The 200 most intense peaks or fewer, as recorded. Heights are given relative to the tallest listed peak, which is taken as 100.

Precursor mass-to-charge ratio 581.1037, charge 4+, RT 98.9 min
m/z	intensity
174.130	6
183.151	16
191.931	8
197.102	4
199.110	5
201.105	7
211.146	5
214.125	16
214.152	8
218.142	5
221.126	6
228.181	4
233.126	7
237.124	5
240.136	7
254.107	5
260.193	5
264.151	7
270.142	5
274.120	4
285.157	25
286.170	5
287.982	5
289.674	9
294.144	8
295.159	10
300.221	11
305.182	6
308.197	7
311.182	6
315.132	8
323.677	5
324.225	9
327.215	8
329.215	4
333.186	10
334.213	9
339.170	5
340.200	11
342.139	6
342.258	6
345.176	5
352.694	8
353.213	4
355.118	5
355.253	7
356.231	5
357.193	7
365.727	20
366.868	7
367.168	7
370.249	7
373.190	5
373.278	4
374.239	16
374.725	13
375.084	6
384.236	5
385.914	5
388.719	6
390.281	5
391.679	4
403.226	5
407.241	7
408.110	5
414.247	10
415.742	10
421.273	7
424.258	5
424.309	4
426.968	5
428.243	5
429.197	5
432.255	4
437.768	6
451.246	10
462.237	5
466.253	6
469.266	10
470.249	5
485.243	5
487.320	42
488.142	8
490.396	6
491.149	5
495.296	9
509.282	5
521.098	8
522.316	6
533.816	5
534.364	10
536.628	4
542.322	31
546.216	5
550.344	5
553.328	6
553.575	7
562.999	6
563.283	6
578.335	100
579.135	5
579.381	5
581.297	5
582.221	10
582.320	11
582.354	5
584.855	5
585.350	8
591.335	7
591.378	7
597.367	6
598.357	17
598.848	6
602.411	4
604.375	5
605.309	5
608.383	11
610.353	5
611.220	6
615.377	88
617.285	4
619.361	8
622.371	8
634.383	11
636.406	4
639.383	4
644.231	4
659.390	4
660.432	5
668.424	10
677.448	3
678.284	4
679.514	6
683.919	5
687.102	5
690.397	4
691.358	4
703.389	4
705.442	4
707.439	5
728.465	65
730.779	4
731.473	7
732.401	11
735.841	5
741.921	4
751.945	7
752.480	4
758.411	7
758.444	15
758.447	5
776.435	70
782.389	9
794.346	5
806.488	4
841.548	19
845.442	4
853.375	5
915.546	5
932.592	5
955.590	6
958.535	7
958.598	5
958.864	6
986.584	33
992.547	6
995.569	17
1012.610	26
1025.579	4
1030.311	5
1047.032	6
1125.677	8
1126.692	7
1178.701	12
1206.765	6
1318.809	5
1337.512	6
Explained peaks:
| m/z | ion |
|---|---|
| 260.193 | y_2+ +LK |
| 374.239 | y_3+ +N |
| 487.320 | y_4+ +L |
| 615.377 | y_5+ +Q |
| 308.197 | y_5++ |
| 728.465 | y_6+ +L |
| 841.548 | y_7+ +L |
| 421.273 | y_7++ |
| 955.590 | y_8+ +N |
| 1012.610 | y_9+ +G |
| 1125.677 | y_10+ +I |
| 668.424 | y_12++ +PI |
| 214.125 | b_2+ +GR |
| 327.215 | b_3+ +L |
| 424.258 | b_4+ +P |
| 578.335 | b_6+ +PG |
| 289.674 | b_6++ |
| 776.435 | b_8+ +PT |
| 388.719 | b_8++ |
| 986.584 | b_10+ +PL |
| 542.322 | b_11++ +P |
| 598.848 | b_12++ +I |
| 683.919 | b_14++ +IG |
| 356.231 | y_3-H2O+ |
| 598.357 | y_5-NH3+ |
| 995.569 | y_9-NH3+ |
| 1318.809 | y_12-NH3+ |
| 197.102 | b_2-NH3+ |
| 407.241 | b_4-NH3+ |
| 758.444 | b_8-H2O+ |
| 428.243 | b_9-H2O++ |
| 533.816 | b_11-NH3++ |
| 1178.701 | b_12-H2O+ |
| 550.344 | a_6+ |
| 285.157 | int. IGN |
| 324.225 | int. LPI |
| 534.364 | int. PLPII |
Proposed sequence: GRLPPGPTPLPIIGNLLQLNLK
How sure: 99%
Modifications: none
Formula: C108H185N29O27
Theoretical neutral mass: 2320.3995 Da
Precursor mass error: -5.9 ppm
Matched intensity: 45%
Backbone bonds with an ion: 16 of 21
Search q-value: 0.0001
Neutral mass: 2320.386 Da

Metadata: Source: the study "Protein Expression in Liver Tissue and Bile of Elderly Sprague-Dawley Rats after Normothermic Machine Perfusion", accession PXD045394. The sample derives from Rattus norvegicus. Liver tissue homogenized and lyophilized; bile after 6 h perfusion; FASP digestion and desalting; nanoHPLC (UltiMate 3000) coupled to ESI-QTOF Impact II; ProteinScape label-free quantification, emPAI for bile. Conditions of this sample: strain: Sprague-Dawley; material: liver tissue. Peptides were produced with trypsin as the protease. Acquisition instrument: impact II.